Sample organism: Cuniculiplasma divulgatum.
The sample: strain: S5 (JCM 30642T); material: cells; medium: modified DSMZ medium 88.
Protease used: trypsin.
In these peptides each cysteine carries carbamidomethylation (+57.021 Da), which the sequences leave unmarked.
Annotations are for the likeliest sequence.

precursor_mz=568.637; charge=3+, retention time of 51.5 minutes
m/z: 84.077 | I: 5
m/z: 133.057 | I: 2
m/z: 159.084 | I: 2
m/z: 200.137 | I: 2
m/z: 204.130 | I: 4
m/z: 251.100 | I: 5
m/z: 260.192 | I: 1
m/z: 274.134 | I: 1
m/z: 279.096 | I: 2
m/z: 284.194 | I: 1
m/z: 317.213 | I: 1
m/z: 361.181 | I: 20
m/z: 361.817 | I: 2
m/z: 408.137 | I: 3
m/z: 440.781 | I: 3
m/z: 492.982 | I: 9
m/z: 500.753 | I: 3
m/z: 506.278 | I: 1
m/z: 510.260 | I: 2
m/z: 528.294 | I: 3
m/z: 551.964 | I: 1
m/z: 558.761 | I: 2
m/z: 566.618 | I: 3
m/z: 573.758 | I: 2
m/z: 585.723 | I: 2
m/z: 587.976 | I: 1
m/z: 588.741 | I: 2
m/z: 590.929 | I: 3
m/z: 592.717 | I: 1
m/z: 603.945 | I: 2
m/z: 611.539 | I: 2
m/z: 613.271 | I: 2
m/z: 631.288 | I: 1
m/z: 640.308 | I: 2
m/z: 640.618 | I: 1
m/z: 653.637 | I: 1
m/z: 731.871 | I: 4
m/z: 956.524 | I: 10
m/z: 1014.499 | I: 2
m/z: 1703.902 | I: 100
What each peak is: [(204.130, "y_2"), (317.213, "y_3"), (956.524, "y_8"), (528.294, "y_9²⁺"), (731.871, "y_12²⁺")]
Putative peptide: IKDYEVPEHYLIGK
Match probability: 90%
Theoretical neutral mass: 1702.8930 Da
Bond coverage: 5 of 13
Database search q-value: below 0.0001
Neutral mass: 1702.889 Da